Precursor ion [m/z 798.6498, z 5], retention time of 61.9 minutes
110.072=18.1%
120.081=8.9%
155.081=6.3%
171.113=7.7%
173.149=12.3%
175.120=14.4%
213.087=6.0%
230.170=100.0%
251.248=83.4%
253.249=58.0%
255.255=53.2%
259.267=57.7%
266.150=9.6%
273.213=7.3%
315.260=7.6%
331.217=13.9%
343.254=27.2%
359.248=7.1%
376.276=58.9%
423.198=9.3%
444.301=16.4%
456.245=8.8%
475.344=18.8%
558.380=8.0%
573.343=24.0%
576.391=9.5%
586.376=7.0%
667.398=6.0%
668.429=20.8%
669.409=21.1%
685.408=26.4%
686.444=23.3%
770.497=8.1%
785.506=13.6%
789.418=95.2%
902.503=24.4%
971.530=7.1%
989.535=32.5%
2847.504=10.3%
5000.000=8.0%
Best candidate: (+229.16)-TIETDLSPTATQQQHVEEK(+229.16)PGVIGSVVQT(-18.01)VK(+229.16) [35%]
Precursor neutral mass: 3988.213 Da
Peak annotations:
376.28 y1
475.34 y2
558.38 y3
686.44 y4
785.51 y5
331.22 b1
444.30 b2
573.34 b3
789.42 b5
902.50 b6
989.54 b7
359.25 y1-NH3
668.43 y4-H2O
669.41 y4-NH3
971.53 b7-H2O
155.08 internal PG
171.11 internal IG
110.07 immonium H
230.17 cleaved tag

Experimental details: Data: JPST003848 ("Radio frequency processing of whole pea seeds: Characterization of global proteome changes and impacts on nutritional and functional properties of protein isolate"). Sample: Lathyrus oleraceus subsp. oleraceus. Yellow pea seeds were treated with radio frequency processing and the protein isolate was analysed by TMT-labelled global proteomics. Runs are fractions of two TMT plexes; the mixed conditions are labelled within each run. Experimental condition: material: seed protein isolate. Proteins were digested with trypsin. The peptides were measured on Q Exactive.